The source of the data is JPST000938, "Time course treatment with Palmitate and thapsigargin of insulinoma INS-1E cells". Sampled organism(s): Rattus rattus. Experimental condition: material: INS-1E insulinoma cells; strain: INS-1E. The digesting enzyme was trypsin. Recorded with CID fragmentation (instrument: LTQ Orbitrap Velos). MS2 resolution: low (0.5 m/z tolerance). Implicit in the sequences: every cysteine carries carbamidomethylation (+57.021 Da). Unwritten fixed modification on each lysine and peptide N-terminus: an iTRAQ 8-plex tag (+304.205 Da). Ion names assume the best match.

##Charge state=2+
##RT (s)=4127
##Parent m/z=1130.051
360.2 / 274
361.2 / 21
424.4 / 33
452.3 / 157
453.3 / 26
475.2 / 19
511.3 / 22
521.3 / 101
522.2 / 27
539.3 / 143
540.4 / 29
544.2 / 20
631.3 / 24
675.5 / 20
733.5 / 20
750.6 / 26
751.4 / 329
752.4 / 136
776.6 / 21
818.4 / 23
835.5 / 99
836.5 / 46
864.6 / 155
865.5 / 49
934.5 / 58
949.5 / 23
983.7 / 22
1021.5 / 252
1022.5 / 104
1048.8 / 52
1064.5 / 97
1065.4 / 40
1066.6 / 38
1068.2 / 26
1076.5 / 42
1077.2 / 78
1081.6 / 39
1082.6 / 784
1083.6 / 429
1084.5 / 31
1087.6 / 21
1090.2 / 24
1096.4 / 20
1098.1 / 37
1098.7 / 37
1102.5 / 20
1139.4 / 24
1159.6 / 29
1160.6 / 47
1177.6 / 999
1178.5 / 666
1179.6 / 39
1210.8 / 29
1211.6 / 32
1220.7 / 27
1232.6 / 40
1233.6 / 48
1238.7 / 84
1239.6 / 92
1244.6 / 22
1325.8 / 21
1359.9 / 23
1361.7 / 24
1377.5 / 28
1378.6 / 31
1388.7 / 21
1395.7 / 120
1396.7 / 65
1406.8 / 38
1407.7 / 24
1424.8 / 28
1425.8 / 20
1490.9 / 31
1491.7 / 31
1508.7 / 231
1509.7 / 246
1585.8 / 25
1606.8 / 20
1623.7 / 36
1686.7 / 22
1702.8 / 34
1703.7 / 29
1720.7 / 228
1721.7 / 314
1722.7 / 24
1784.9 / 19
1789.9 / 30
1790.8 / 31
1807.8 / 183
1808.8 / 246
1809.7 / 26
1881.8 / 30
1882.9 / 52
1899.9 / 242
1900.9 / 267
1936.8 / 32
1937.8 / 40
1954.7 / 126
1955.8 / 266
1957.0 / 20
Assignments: {"y3": 360.2, "y4": 475.2, "y6": 675.5, "y7": 835.5, "y8": 934.5, "y9": 1021.5, "y11": 1177.6, "y12": 1395.7, "y13": 1508.7, "y14": 1623.7, "y15": 1720.7, "y16": 1807.8, "b1": 452.3, "b2": 539.3, "b4": 751.4, "b5": 864.6, "b6": 1082.6, "b8": 1238.7, "b9": 1325.8, "b10": 1424.8, "b13": 1784.9, "b14": 1899.9, "b15": 1957.0, "y7-NH3": 818.4, "y10-H2O": 1102.5, "y11-H2O": 1159.6, "y11-NH3": 1160.6, "y12-NH3": 1378.6, "y14-NH3": 1606.8, "y15-H2O": 1702.8, "y16-H2O": 1789.9, "b2-H2O": 521.3, "b4-H2O": 733.5, "b6-H2O": 1064.5, "b8-H2O": 1220.7, "b10-H2O": 1406.8, "a1": 424.4, "y3 M+1": 361.2, "b1 M+1": 453.3, "b2-H2O M+1": 522.2, "b2 M+1": 540.4, "b4 M+1": 752.4, "b5 M+1": 865.5, "y9 M+1": 1022.5, "b6-H2O M+1": 1065.4, "b6 M+1": 1083.6, "y11 M+1": 1178.5, "y12 M+1": 1396.7, "b10-H2O M+1": 1407.7, "b10 M+1": 1425.8, "y13 M+1": 1509.7, "y15-H2O M+1": 1703.7, "y16 M+1": 1808.8, "b14 M+1": 1900.9}
Assignment: FSPDLW[Dioxidation]GVSVCTVDGQR
How sure: 0.90
Monoisotopic mass: 2258.0944 Da
Bonds covered: 13 of 16
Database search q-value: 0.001
Protein match: Glutaminase kidney isoform, mitochondrial (Gls, P13264)
Location: 261-277
Observed mass: 2258.087 Da